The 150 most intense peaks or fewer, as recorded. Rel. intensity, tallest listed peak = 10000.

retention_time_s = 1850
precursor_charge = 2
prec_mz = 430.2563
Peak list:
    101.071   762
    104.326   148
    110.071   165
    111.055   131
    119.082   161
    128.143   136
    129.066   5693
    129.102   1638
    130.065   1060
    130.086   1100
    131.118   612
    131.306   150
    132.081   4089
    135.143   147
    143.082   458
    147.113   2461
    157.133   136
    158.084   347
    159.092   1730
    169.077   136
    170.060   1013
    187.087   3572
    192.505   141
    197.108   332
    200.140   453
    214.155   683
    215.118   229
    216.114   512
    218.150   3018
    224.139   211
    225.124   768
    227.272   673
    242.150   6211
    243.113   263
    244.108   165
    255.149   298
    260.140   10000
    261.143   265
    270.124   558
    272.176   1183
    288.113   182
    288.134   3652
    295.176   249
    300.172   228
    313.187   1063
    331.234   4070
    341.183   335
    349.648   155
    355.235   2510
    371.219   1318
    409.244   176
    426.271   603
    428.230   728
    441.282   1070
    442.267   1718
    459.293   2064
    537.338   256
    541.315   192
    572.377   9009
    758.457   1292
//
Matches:
- TWIQLAK 99%
Mods: none
Formula: C41H66N10O10
Theoretical neutral mass: 858.4963 Da
Intensity explained: 72%
Backbone bonds with an ion: 6 of 6
Residues the ladder does not order: none
Identified fragments: y1 = 147.113, y2 = 218.150, y3 = 331.234, y4 = 459.293, y5 = 572.377, y6 = 758.457, b2 = 288.134, y1-H2O = 129.102, y1-NH3 = 130.086, y2-H2O = 200.140, y4-H2O = 441.282, y4-NH3 = 442.267, y6-NH3 2+ = 371.219, b2-H2O = 270.124, a2 = 260.140, internal IQ-CO = 214.155, internal IQ = 242.150, internal WI-CO = 272.176, internal WI = 300.172, internal QLA = 313.187, internal IQL = 355.235, internal IQLA = 426.271, internal WIQ = 428.230, internal WIQL = 541.315, Imm-Q = 101.071, Imm-W = 159.092, a2 M+1 = 261.143

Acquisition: Digestion enzyme: trypsin. These are HCD spectra.